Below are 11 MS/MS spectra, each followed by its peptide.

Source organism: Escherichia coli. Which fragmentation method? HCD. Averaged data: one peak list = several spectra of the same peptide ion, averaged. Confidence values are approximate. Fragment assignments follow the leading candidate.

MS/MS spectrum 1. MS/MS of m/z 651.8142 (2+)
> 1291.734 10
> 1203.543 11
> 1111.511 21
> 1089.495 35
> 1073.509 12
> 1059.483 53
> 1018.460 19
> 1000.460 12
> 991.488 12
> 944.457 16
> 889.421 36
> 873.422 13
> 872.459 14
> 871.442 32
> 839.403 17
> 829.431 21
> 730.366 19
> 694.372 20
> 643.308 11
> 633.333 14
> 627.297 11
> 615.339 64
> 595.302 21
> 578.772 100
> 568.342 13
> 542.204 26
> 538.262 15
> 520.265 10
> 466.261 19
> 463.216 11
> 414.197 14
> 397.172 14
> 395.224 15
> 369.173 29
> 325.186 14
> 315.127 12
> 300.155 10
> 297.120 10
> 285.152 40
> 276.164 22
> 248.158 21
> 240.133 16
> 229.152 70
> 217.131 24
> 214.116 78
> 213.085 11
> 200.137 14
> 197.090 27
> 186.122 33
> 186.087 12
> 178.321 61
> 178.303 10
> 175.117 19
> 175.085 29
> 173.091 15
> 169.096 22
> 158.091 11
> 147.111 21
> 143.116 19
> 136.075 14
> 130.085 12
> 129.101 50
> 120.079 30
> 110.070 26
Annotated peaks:
- 120.079: imm F
- 129.101: y_1-H2O
- 130.085: y_1-NH3
- 136.075: imm Y
- 147.111: y_1
- 186.122: a_2
- 197.090: b_2-NH3
- 214.116: b_2
- 248.158: y_2
- 285.152: b_3
- 297.120: int(NAE-H2O)
- 300.155: int(VEA)
- 315.127: int(NAE)
- 395.224: y_3
- 397.172: b_4-NH3
- 414.197: b_4
- 466.261: y_4
- 595.302: y_5
- 694.372: y_6
- 889.421: y_7
- 1000.460: y_8-H2O
- 1018.460: y_8
- 1089.495: y_9
- 1203.543: y_10
Candidates:
#1 VNAEY(+31.99)VEAFTK (0.99)
Chemical formula: C58H87N13O21; Source protein: ATP synthase subunit alpha (atpA, P0ABB0); Order taken from the database: none

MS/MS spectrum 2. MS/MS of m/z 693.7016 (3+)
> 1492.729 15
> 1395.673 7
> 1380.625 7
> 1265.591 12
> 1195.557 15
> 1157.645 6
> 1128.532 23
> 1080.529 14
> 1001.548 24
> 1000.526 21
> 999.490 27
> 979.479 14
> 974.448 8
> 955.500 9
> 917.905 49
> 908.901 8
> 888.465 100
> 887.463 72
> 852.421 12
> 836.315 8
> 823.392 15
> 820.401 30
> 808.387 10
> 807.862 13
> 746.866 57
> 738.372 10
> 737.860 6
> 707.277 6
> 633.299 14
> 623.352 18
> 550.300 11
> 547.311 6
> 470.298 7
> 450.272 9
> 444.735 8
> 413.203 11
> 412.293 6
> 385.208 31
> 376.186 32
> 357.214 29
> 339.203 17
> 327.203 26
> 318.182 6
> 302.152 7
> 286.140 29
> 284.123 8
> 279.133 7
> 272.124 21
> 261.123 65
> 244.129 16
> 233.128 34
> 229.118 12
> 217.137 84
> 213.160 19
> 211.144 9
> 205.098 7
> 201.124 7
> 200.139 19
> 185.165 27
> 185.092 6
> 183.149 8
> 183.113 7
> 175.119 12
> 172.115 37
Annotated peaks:
- 185.165: a_2
- 213.160: b_2
- 327.203: b_3
- 737.860: y_14-H2O^2+
- 738.372: y_14-NH3^2+
- 746.866: y_14^2+
- 820.401: y_15^2+
- 979.479: y_9
- 1080.529: y_10
- 1195.557: y_11
- 1395.673: y_13
- 1492.729: y_14
Candidates:
#1 VLNIFPSIDTGV(+31.99)C(+57.02)AASVRK (0.99)
Chemical formula: C90H151N25O29S; Source protein: Thiol peroxidase (tpx, P0A862); Order taken from the database: V1-L2, S7-I8, G11-K19

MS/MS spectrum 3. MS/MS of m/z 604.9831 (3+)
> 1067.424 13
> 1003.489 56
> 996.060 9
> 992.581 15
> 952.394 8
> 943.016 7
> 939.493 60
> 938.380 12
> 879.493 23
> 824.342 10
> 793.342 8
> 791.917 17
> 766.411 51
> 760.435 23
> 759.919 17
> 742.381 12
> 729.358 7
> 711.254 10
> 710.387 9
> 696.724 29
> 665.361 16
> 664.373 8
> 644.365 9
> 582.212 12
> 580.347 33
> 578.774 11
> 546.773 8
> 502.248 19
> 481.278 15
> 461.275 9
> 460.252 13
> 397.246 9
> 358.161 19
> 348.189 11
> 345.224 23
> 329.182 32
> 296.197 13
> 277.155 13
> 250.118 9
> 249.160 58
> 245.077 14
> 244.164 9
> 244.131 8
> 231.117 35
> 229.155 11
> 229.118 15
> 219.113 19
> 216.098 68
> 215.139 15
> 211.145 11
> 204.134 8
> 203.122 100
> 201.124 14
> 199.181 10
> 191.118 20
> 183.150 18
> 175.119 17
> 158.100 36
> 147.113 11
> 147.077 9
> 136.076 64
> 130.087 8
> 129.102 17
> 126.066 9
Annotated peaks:
- 175.119: y_1
- 203.122: a_2
- 231.117: b_2
- 345.224: y_3
- 460.252: y_4
- 481.278: int(TLIH(+15.99))
- 502.248: y_9^2+
- 578.774: y_10^2+
- 742.381: y_13^2+
- 791.917: y_14^2+
- 1003.489: y_9
Candidates:
#1 MVVTLIH(+15.99)PIAMD(+15.99)DGLR (0.95)
Chemical formula: C78H133N21O24S2; Order taken from the database: M1-V2, T4-I6, P8-D12, G14-L15

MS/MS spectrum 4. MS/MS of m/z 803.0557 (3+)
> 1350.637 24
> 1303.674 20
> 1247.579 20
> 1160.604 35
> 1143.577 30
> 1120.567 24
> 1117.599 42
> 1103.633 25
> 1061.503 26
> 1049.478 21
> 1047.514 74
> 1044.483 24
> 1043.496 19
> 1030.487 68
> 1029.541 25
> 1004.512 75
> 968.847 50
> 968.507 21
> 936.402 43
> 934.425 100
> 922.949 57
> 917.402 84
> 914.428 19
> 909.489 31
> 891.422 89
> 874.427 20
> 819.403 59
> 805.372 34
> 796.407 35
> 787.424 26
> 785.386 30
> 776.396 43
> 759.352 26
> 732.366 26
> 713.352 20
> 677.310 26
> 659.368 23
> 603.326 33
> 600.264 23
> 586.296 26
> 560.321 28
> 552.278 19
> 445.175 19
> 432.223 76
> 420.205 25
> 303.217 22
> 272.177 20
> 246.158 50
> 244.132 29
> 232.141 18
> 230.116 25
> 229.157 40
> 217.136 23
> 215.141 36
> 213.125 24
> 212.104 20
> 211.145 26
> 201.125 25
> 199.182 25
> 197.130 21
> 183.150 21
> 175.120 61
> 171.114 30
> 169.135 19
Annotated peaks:
- 175.120: y_1
- 246.158: y_2
- 432.223: y_4
- 560.321: int(FWLL)
- 586.296: y_5-NH3
- 600.264: b_6
- 603.326: y_5
- 713.352: b_7
- 732.366: y_6
- 819.403: y_7
- 914.428: b_9
- 917.402: y_8-NH3
- 934.425: y_8
- 1030.487: y_9-NH3
- 1043.496: b_10-H2O
- 1044.483: b_10-H2O isotope
- 1047.514: y_9
- 1061.503: b_10
- 1143.577: y_10-NH3
- 1160.604: y_10
- 1247.579: b_11
Candidates:
#1 AANDDLLNSFWLLDSEK(+43.01)GEAR (0.99)
Chemical formula: C104H159N29O37; Source protein: Autonomous glycyl radical cofactor (grcA, P68066); Order taken from the database: A1-L6, N8-S9, G18-E19

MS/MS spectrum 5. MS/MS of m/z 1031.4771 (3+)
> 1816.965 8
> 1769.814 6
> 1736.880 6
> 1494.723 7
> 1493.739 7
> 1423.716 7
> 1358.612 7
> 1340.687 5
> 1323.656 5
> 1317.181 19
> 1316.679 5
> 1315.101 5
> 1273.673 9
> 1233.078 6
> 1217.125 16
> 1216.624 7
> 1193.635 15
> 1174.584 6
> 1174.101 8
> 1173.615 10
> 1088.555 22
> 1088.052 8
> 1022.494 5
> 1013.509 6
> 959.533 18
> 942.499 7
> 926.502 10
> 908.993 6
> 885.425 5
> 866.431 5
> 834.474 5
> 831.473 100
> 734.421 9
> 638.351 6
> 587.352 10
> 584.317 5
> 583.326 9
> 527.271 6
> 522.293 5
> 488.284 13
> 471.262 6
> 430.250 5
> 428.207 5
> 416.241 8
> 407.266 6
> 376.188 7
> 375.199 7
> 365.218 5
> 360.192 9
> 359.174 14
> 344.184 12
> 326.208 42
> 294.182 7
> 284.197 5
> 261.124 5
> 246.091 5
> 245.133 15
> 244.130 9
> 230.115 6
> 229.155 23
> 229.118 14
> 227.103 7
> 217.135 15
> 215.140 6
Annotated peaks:
- 229.118: b_2
- 284.197: int(VLA)
- 294.182: y_5^2+
- 375.199: y_3
- 376.188: b_3
- 416.241: y_7^2+
- 471.262: y_4-NH3
- 488.284: y_4
- 587.352: y_5
- 734.421: y_6
- 831.473: y_7
- 942.499: y_8-NH3
- 959.533: y_8
- 1193.635: y_10
Candidates:
#1 LDFSYTCDLDHPIECFYAQPFVLAER (0.90)
Chemical formula: C142H202N32O42S2; Order taken from the database: L1-D2, S4-F16, Y17-A18, A24-R26

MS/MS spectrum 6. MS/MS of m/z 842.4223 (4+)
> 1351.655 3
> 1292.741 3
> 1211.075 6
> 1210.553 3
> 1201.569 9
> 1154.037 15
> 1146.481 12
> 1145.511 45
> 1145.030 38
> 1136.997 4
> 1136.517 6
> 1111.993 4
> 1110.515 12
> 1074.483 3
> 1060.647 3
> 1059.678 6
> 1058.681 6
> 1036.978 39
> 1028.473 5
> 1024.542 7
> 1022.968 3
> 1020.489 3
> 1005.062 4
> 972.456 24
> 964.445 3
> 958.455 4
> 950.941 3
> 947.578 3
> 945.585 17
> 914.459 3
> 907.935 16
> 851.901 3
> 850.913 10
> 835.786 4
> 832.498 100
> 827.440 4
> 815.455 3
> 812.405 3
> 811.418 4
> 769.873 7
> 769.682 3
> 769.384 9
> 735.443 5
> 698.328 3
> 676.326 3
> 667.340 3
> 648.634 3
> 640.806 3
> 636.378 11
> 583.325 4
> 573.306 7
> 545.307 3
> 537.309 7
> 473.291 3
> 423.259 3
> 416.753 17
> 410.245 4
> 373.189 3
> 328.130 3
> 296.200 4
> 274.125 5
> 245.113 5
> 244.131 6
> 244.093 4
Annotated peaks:
- 244.093: int(NE)
- 296.200: int(PVV)
- 410.245: int(PVVN)
- 416.753: y_7^2+
- 423.259: y_3
- 473.291: y_8^2+
- 537.309: y_4
- 573.306: int(PVVNY)
- 636.378: y_5
- 735.443: y_6
- 815.455: y_7-NH3
- 832.498: y_7
- 851.901: b_15^2+
- 945.585: y_8
- 964.445: b_17-H2O^2+
- 1058.681: y_9
- 1059.678: y_9 isotope
- 1136.517: y_19-NH3^2+
- 1145.030: y_19^2+
- 1146.481: b_20-NH3^2+
- 1292.741: y_11
Candidates:
#1 VMVTSHLGRPTEGEY(+44.99)NEEFSLLPVVNYLK (0.90)
Chemical formula: C150H232N38O48S; Source protein: Phosphoglycerate kinase (pgk, P0A799); Order taken from the database: V1-P10, T11-Y15, N16-E18, F19-S20, Y27-K29

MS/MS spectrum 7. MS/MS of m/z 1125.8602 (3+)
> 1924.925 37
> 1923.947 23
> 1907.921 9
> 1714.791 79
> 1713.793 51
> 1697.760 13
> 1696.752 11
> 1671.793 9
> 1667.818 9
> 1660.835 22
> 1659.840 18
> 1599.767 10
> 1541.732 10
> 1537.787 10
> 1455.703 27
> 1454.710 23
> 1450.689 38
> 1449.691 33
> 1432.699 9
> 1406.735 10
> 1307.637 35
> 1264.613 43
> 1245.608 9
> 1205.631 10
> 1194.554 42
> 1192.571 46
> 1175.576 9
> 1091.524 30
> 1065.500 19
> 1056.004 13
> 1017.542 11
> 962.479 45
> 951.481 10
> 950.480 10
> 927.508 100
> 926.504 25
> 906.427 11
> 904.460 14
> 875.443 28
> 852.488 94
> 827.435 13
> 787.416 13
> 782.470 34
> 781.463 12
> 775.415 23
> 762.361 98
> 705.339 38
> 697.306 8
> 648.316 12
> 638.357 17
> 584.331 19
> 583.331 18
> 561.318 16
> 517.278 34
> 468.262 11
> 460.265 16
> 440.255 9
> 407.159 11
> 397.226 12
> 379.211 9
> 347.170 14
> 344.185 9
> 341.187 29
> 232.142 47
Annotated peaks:
- 232.142: y_2
- 347.170: y_3
- 397.226: int(PIW)
- 468.262: int(PIWA)
- 517.278: y_5
- 648.316: y_6
- 705.339: y_7
- 762.361: y_8
- 875.443: y_9
- 962.479: y_10
- 1091.524: y_11
- 1192.571: y_12
- 1245.608: y_13-H2O
- 1449.691: y_14
- 1450.689: y_14 isotope
- 1659.840: y_16
- 1660.835: y_16 isotope
Candidates:
#1 FLRTPEYDELFSGD(+45.99)PIWATESIGGMGLDGR (0.90)
Chemical formula: C150H223N37O48S2; Source protein: Formate acetyltransferase 1 (pflB, P09373); Order taken from the database: F1-D14, P15-I16, W17-A18, G26-L27, G29-R30

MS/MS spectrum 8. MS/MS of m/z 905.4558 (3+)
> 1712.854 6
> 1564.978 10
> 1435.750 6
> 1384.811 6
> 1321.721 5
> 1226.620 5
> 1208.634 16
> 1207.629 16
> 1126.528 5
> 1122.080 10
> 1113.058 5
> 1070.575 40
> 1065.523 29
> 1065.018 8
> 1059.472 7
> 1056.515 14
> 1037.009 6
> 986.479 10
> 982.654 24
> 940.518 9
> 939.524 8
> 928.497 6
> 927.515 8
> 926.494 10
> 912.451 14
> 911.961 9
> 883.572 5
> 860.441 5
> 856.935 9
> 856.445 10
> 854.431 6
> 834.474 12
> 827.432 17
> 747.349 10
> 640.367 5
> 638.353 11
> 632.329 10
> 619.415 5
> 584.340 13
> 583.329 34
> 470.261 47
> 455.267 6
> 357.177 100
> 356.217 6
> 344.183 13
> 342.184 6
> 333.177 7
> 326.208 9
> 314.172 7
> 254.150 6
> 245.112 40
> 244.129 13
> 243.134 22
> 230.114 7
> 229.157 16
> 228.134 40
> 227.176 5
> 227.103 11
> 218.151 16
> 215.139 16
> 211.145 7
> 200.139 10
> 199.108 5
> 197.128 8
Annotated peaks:
- 200.139: y_2-H2O
- 218.151: y_2
- 333.177: y_3
- 632.329: y_6
- 747.349: y_7
- 856.445: y_16^2+
- 856.935: y_16^2+ isotope
- 860.441: y_8
- 911.961: y_17-NH3^2+
- 912.451: y_17-NH3^2+ isotope
- 986.479: b_9-NH3
- 1056.515: y_20-NH3^2+
- 1065.018: y_20^2+
- 1070.575: y_10
- 1113.058: y_21-NH3^2+
- 1207.629: y_11
- 1208.634: y_11 isotope
Candidates:
#1 (+45.99)-AIELLGTMQGGYNIHPLIDALDDAK (0.90)
Chemical formula: C119H192N30O38S2; Source protein: Aconitate hydratase B (acnB, P36683); Order taken from the database: A1-L5, G6-Q9, G10-I14, P16-L17, A20-D22, A24-K25

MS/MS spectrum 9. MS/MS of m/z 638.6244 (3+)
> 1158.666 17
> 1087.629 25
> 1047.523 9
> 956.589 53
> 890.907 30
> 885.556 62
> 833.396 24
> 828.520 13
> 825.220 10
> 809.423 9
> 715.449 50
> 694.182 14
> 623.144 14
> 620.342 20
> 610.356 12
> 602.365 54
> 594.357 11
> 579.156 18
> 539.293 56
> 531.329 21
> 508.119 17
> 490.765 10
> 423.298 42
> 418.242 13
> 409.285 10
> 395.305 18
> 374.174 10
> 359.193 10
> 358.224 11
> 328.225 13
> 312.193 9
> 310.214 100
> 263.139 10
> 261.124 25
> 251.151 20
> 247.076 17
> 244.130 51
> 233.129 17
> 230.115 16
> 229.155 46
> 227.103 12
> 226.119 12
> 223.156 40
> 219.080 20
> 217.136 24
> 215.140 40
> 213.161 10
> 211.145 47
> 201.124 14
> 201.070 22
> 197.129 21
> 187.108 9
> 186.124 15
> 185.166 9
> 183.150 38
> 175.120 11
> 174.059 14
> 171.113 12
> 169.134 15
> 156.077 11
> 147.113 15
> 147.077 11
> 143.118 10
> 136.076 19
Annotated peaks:
- 147.113: y_1
- 219.080: a_2
- 244.130: y_2-H2O
- 247.076: b_2
- 358.224: y_6^2+
- 418.242: y_3
- 531.329: y_4
- 602.365: y_5
- 715.449: y_6
- 828.520: y_7
- 885.556: y_8
- 956.589: y_9
- 1087.629: y_10
- 1158.666: y_11
Candidates:
#1 MDCSSECAMAGLLALRDK (0.99)
Chemical formula: C76H132N22O27S4; Source protein: Phosphoglucomutase (pgm, P36938); Order taken from the database: M1-D2, C3-C7, R16-D17

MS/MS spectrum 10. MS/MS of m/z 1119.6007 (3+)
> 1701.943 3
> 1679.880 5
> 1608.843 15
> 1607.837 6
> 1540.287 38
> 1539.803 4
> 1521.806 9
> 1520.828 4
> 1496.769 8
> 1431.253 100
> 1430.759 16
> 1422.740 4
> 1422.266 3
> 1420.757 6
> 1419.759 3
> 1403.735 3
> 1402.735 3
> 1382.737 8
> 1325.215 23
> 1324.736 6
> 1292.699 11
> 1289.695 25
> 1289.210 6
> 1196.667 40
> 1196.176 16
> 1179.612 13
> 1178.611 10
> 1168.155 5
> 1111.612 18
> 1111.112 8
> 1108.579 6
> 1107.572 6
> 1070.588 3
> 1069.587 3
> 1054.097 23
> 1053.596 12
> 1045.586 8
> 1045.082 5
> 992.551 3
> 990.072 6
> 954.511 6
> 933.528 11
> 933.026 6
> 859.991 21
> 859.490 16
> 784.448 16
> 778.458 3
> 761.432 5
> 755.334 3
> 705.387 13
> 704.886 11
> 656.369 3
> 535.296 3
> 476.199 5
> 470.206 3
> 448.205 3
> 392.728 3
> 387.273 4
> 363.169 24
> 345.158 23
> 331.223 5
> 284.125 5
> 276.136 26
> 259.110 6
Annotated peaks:
- 387.273: y_3
- 755.334: b_6
- 761.432: y_6-NH3
- 778.458: y_6
- 992.551: y_8
- 1107.572: y_9
- 1108.579: y_9 isotope
- 1178.611: y_10
- 1179.612: y_10 isotope
- 1402.735: y_12-NH3
- 1403.735: y_12-NH3 isotope
- 1419.759: y_12
- 1607.837: y_14
Candidates:
#1 DWQPEVKLDLDT(+238.23)ASTQLADDVYEVVLR (0.90)
Chemical formula: C154H246N34O49; Order taken from the database: D1-V6, K7-A13, S14-T15, Q16-L17, D20-V21, Y22-V24, V25-R27

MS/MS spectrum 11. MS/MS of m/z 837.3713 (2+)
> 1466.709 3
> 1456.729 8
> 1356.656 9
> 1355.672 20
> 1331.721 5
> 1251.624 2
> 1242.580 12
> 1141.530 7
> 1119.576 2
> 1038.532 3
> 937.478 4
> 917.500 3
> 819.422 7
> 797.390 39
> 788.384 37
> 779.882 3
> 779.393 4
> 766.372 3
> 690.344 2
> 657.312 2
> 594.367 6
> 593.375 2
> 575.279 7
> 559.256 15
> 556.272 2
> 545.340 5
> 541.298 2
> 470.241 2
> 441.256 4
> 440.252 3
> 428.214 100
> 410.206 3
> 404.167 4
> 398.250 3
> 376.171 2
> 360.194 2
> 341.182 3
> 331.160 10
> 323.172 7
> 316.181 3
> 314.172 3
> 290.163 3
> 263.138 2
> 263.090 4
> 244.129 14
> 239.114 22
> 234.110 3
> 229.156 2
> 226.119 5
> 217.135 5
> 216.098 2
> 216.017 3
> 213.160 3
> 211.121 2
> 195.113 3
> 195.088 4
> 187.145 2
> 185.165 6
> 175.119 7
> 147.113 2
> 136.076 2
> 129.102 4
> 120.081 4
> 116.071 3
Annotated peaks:
- 136.076: imm Y
- 175.119: y_1
- 211.121: a_2
- 239.114: b_2
- 545.340: y_5
- 788.384: parent-H3PO4^2+
- 937.478: y_8
- 1038.532: y_9
Candidates:
#1 HTLTC(+79.97)TYNDLASVR (0.90)
Chemical formula: C67H109N20O26PS; Order taken from the database: H1-T2, L3-C5, Y7-D9, L10-V13